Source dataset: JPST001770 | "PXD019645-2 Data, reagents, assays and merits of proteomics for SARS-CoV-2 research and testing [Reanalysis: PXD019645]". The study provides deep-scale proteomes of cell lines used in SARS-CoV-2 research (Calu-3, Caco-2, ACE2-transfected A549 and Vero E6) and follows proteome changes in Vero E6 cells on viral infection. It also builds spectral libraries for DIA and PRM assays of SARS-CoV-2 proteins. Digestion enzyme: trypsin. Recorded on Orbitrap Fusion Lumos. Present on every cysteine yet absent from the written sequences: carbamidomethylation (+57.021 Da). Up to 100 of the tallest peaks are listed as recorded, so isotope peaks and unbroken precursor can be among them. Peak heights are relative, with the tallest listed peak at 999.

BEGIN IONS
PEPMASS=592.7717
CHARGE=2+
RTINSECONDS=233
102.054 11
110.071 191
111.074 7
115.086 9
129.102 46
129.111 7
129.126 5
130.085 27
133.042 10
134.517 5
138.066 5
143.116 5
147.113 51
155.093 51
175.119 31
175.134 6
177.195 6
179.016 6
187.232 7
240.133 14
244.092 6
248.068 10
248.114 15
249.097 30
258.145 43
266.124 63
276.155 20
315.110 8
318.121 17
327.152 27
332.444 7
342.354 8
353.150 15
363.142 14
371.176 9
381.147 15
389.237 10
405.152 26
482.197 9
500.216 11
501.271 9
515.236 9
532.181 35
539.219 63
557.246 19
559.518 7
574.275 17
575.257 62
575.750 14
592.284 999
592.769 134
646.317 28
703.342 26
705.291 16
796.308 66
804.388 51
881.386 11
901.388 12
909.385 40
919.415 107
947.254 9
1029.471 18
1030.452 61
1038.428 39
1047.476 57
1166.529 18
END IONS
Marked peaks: 102.054 [immonium E], 110.071 [immonium H], 111.074 [immonium H isotope], 129.102 [y1-H2O], 130.085 [y1-NH3], 133.042 [immonium C(cam)], 147.113 [y1], 244.092 [internal QD], 248.114 [b2-H2O], 249.097 [b2-NH3], 258.145 [y2-H2O], 266.124 [b2], 276.155 [y2], 315.110 [internal GPC], 363.142 [b3-H2O], 371.176 [internal PCL], 381.147 [b3], 389.237 [y3], 482.197 [b4], 500.216 [internal PCLE], 515.236 [y9-H2O++], 539.219 [b5], 592.769 [parent++], 646.317 [y5], 703.342 [y6], 796.308 [b7], 804.388 [y7], 881.386 [a8], 909.385 [b8], 919.415 [y8], 1029.471 [y9-H2O], 1030.452 [y9-NH3], 1038.428 [b9], 1047.476 [y9]
Plausible peptides:
  HQDTGPCLEK (99%)
PTMs: only the fixed ones | Elemental formula: C48H77N15O18S | Precursor error: -0.3 ppm | Share of listed intensity explained: 47% | Bond coverage: 8 of 9 | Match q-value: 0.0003 | Neutral mass: 1183.529 Da